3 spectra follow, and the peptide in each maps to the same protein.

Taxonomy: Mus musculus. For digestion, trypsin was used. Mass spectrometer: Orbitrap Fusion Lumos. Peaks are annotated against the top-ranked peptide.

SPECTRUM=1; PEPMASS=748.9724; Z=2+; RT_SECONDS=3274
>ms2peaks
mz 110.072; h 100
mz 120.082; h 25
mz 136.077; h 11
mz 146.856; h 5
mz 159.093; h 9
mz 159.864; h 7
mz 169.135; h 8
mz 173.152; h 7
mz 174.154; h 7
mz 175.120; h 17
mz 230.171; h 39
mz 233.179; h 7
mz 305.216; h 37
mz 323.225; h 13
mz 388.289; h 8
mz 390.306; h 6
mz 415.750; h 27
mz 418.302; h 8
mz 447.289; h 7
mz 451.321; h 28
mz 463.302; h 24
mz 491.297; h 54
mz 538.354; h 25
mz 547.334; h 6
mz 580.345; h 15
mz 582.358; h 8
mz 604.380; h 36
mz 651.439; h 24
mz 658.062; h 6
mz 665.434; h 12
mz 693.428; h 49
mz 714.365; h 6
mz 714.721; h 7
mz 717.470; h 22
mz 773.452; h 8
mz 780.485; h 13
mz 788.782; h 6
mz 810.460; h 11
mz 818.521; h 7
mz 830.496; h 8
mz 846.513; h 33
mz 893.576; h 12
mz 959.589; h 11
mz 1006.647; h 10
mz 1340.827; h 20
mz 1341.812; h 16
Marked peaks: 451.321: y1 +K(tmtpro) | 538.354: y2 +S | 651.439: y3 +L | 780.485: y4 +E | 893.576: y5 +L | 447.289: y5^2+ | 1006.647: y6 +L | 491.297: b1 +(tmtpro)-W | 604.380: b2 +L | 717.470: b3 +L | 846.513: b4 +E | 959.589: b5 +L | 463.302: a1 | 159.093: immonium W | 305.216: cleaved tag
Putative peptide: (tmtpro)-WLLELSK(tmtpro) [firm]

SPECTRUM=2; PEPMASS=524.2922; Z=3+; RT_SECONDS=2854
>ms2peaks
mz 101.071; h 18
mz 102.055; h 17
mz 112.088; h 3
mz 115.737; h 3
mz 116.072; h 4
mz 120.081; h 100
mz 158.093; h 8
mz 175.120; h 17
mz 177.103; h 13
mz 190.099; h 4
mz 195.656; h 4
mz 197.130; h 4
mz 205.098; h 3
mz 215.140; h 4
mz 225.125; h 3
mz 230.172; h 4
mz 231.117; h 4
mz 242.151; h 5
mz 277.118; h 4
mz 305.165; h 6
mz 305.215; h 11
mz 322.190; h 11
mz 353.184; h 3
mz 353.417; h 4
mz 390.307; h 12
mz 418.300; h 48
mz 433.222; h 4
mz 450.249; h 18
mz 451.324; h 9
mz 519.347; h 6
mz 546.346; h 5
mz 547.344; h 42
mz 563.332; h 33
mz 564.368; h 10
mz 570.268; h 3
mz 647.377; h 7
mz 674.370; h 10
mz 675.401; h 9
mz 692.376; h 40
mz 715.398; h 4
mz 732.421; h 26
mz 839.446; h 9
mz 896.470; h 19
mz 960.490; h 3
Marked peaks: 175.120: y1 +R | 322.190: y2 +F | 450.249: y3 +Q | 563.332: y4 +L | 692.376: y5 +E | 839.446: y6 +F | 896.470: y7 +G | 418.300: b1 +(tmtpro)-L | 547.344: b2 +E | 675.401: b3 +Q | 732.421: b4 +G | 158.093: y1-NH3 | 305.165: y2-NH3 | 433.222: y3-NH3 | 674.370: y5-H2O | 715.398: b4-NH3 | 390.307: a1 | 519.347: a2 | 177.103: int GF-CO | 205.098: int GF | 242.151: int LQ | 277.118: int FE | 101.071: immonium Q | 102.055: immonium E | 112.088: immonium R-NH3 | 120.081: immonium F | 305.215: cleaved tag
Putative peptide: (tmtpro)-LEQGFELQFR [firm]

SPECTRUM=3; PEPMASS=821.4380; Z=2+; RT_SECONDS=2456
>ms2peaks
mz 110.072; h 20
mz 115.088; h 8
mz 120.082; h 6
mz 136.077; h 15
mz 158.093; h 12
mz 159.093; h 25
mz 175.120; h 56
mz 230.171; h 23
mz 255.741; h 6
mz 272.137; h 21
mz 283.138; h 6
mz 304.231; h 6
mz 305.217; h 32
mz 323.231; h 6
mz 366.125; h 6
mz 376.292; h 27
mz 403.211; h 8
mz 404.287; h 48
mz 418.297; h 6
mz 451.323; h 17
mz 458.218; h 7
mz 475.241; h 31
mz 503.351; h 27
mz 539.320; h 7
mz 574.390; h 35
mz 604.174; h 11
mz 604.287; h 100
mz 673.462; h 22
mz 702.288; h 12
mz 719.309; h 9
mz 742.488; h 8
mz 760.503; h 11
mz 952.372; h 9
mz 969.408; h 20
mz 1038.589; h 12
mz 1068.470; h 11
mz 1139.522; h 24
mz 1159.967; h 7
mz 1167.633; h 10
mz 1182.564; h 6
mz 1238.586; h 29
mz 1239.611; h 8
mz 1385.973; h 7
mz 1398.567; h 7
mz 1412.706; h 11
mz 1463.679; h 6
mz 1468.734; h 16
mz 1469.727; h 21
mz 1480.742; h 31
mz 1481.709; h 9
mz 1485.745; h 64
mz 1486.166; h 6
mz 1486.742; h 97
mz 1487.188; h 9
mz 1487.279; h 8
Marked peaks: 175.120: y1 +R | 475.241: y3 +WN | 604.287: y4 +E | 719.309: y5 +D | 969.408: y7 +SY | 1068.470: y8 +V | 1139.522: y9 +A | 1238.586: y10 +V | 404.287: b1 +(tmtpro)-V | 503.351: b2 +V | 574.390: b3 +A | 673.462: b4 +V | 760.503: b5 +S | 1038.589: b7 +YD | 1167.633: b8 +E | 158.093: y1-NH3 | 272.137: y2-NH3 | 458.218: y3-NH3 | 702.288: y5-NH3 | 952.372: y7-NH3 | 742.488: b5-H2O | 376.292: a1 | 136.077: immonium Y | 159.093: immonium W | 305.217: cleaved tag
Putative peptide: (tmtpro)-VVAVSYDEWNR [firm]

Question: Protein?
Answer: Glycogen debranching enzyme (Agl, F8VPN4).